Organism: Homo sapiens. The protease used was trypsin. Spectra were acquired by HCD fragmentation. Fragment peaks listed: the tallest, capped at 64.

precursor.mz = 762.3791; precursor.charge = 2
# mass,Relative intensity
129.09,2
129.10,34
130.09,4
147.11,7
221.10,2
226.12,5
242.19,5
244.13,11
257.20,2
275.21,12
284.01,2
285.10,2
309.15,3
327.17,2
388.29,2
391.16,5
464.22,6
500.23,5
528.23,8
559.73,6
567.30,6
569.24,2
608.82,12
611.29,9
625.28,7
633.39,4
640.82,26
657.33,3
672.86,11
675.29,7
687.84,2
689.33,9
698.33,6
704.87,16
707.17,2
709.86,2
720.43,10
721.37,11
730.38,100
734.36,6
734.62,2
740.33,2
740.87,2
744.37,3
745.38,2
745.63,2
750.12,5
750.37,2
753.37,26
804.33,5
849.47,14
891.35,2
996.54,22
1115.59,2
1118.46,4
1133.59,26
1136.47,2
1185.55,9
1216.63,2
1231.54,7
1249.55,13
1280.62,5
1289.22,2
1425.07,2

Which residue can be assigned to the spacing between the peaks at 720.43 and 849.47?
With a residue mass of 129.04, glutamate (E) matches the gap of 129.04.

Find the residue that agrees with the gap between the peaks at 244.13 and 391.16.
The distance between the peaks is 147.03, which fits the residue mass of methionine (M) with oxidation, 147.04.

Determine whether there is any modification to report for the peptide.
Yes (oxidation on M3).

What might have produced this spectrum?
DKM(ox)HFESGSTLKK
Confidence: 99%

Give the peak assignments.
y(1): 147.11
y(2): 275.21
y(3): 388.29
y(6): 633.39
y(7): 720.43
y(8): 849.47
y(9): 996.54
y(10): 1133.59
y(10)(2+): 567.30
y(11): 1280.62
y(11)(2+): 640.82
y(12)(2+): 704.87
b(2): 244.13
b(3): 391.16
b(4): 528.23
b(5): 675.29
b(6): 804.33
b(10): 1136.47
b(11): 1249.55
b(11)(2+): 625.28
b(12)(2+): 689.33
y(1)-H2O: 129.10
y(1)-NH3: 130.09
y(2)-H2O: 257.20
y(10)-H2O: 1115.59
y(11)-CH4SO: 1216.63
y(11)-CH4SO(2+): 608.82
y(12)-CH4SO(2+): 672.86
b(2)-H2O: 226.12
b(3)-CH4SO: 327.17
b(4)-CH4SO: 464.22
b(6)-CH4SO: 740.33
b(10)-H2O: 1118.46
b(10)-H2O(2+): 559.73
b(11)-CH4SO: 1185.55
b(11)-H2O: 1231.54
a(4): 500.23
p-CH4SO(2+): 730.38
p-H2O(2+): 753.37
internal-LK: 242.19
internal-M(ox)H: 285.10

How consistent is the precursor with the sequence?
Calculated m/z: 762.3798; error: -0.9 ppm.

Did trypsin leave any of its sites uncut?
Missed sites: 2, after K2 and K12.

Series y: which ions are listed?
y1, y2, y3, y6, y7, y8, y9, y10, y11 and y12.